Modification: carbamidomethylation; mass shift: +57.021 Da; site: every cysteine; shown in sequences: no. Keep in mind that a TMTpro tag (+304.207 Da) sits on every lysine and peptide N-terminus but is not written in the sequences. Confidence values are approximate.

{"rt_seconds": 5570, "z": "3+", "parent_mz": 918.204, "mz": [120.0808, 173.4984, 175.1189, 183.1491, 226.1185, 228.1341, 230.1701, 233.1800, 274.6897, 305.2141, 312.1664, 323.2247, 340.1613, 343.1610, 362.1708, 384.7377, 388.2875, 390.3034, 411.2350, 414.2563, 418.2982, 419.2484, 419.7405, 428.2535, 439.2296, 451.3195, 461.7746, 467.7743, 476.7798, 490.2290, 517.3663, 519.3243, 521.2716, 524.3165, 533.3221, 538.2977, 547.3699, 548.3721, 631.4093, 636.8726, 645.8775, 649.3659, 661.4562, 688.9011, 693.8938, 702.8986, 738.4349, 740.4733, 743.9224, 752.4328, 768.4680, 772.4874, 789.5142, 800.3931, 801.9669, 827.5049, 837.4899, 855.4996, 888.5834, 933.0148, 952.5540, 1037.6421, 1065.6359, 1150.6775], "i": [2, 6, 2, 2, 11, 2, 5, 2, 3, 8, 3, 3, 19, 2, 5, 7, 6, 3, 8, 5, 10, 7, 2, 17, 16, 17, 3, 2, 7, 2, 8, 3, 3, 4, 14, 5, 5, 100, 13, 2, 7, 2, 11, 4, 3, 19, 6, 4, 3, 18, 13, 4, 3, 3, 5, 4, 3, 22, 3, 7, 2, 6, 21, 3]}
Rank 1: LVNHSPLPQNVVFDVQIPK, probability 0.99
Modifications: only the fixed ones
Elemental formula: C115[13C]14H208N28[15N]4O33
Intensity explained: 86%
Source protein: Inter-alpha-trypsin inhibitor heavy chain 2 (Itih2, A0A8I5ZVC4)
Position in protein: 98-116
Measured neutral mass: 2751.590 Da
Labelled peaks: 548.3721 is y2 | 855.4996 is b5 | 1065.6359 is b7 | 340.1613 is PQN internal | 702.8986 is b10++ | 752.4328 is b11++ | 428.2535 is b5++ | 451.3195 is y1 | 439.2296 is PQNV internal | 533.3221 is b7++ | 631.4093 is b3 | 768.4680 is b4 | 661.4562 is y3 | 226.1185 is PQ internal | 418.2982 is b1 | 305.2141 is intact tag | 517.3663 is b2 | 476.7798 is b6++ | 419.2484 is b5-H2O++ | 645.8775 is b9++ | 384.7377 is b4++ | 933.0148 is b14++ | 1037.6421 is a7 | 538.2977 is PQNVV internal | 362.1708 is VFD internal | 801.9669 is b12++ | 740.4733 is a4 | 772.4874 is y4-NH3 | 524.3165 is b7-H2O++ | 827.5049 is a5 | 789.5142 is y4 | 390.3034 is a1 | 837.4899 is b5-H2O | 743.9224 is b11-NH3++ | 693.8938 is b10-H2O++ | 274.6897 is y2++ | 888.5834 is y5 | 1150.6775 is y7 | 343.1610 is DVQ internal | 419.7405 is b5-NH3++ | 228.1341 is VQ internal | 649.3659 is PLPQNV internal | 120.0808 is immonium F | 467.7743 is b6-H2O++ | 636.8726 is b9-H2O++ | 490.2290 is FDVQ internal | 952.5540 is b6

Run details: The sample is from Rattus norvegicus. Experimental condition: material: whole brain. enzyme=trypsin. Instrument and fragmentation method: Orbitrap Fusion, HCD.